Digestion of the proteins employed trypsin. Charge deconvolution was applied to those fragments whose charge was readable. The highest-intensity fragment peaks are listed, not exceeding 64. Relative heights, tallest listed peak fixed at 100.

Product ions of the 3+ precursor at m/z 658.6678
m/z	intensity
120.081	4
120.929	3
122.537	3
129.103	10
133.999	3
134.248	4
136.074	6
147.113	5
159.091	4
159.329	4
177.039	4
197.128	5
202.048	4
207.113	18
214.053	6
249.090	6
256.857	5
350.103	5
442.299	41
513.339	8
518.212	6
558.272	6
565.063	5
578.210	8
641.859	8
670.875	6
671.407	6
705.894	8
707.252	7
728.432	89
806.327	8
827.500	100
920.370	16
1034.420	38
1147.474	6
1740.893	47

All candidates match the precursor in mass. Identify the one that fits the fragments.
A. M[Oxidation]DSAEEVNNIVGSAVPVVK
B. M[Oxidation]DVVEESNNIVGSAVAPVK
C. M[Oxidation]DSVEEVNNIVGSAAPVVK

It's C: M[Oxidation]DSVEEVNNIVGSAAPVVK. Matched b and y ion counts: 3 for A, 9 for B and 13 for C.

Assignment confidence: confident
Labelled peaks: {"y1": 147.113, "y4": 442.299, "y5": 513.339, "y7": 671.407, "y8": 728.432, "y9": 827.500, "b3": 350.103, "b5": 578.210, "b6": 707.252, "b7": 806.327, "b8": 920.370, "b9": 1034.420, "b10": 1147.474, "y1-H2O": 129.103, "PV internal": 197.128}